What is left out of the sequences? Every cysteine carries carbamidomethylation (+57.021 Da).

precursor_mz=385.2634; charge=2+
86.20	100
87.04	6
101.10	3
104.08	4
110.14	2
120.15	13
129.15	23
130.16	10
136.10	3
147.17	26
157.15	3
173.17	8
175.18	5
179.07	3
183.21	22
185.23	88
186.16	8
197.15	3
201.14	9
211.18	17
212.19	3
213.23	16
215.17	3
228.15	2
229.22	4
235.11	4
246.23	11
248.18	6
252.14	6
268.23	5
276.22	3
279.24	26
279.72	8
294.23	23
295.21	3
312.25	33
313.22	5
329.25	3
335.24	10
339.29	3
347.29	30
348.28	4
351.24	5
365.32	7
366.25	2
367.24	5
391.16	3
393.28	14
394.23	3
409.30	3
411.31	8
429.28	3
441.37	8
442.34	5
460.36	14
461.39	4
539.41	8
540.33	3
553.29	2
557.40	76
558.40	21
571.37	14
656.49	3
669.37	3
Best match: IVPLTVK [very high]
Calculated mass: 768.5109 Da | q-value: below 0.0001 | Source protein: Uncharacterized protein (Nmar_1403, A9A3N7) | Residues: 102-108 | Measured neutral mass: 768.512 Da | Order not shown by the fragments: none
Annotated peaks: y1-H2O (129.15); y1 (147.17); a2 (185.23); b2 (213.23); y2-NH3 (229.22); y2 (246.23); y5++ (279.24); y3 (347.29); y4 (460.36); y4 M+1 (461.39); y5-H2O (539.41); y5 (557.40); y5 M+1 (558.40); y6 (656.49)

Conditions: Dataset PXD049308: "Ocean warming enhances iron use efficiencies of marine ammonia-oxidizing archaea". Sample organism: Nitrosopumilus maritimus SCM1. Conditions of this sample: strain: SCM1; material: whole cells; medium: trace metal clean medium with 1 mM ammonia. Digestion: trypsin. MS/MS acquired on Orbitrap Fusion. Fragment masses are of low resolution, good to about 0.5 m/z.